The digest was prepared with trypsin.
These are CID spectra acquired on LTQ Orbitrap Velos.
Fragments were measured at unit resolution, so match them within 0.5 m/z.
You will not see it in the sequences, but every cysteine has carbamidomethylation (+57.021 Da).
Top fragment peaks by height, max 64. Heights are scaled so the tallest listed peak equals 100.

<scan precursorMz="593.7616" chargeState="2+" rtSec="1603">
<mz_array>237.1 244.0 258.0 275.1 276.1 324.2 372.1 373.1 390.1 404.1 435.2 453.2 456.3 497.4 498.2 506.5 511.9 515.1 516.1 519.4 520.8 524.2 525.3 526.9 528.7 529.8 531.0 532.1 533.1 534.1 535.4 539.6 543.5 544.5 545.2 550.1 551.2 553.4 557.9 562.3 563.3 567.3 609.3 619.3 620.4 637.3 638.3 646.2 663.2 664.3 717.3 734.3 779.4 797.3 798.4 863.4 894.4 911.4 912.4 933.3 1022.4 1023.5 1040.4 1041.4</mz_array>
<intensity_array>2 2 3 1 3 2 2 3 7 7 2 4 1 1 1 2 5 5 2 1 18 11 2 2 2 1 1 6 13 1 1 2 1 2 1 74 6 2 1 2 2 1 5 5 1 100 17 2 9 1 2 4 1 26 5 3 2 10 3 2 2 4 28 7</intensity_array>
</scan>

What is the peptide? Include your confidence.
HVSEAICNEQ
ID confidence: high

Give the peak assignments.
637.3 b6; 550.1 y4; 1040.4 b9; 797.3 b7; 520.8 b9++; 638.3 b6 M+1; 533.1 y4-NH3; 524.2 b5; 911.4 b8; 663.2 y5; 390.1 y3; 1041.4 b9 M+1; 551.2 y4 M+1; 532.1 y4-H2O; 619.3 b6-H2O; 798.4 b7 M+1; 609.3 a6; 453.2 b4; 734.3 y6; 1023.5 b9-NH3; 276.1 y2; 863.4 y7; 258.0 y2-H2O; 373.1 y3-NH3; 912.4 b8 M+1; 933.3 y8-NH3; 237.1 b2; 894.4 b8-NH3; 372.1 y3-H2O; 525.3 b5 M+1; 534.1 y4-NH3 M+1; 664.3 y5 M+1; 620.4 b6-H2O M+1

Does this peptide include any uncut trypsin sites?
The peptide contains none.

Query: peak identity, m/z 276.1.
m/z: 276.1 | Ion: y2 | Description: the last 2 residues (EQ), charge 1+

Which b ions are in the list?
b2, b4, b5, b6, b7, b8 and b9.

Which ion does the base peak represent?
m/z 637.3 is b6: the first 6 residues (HVSEAI), charge 1+.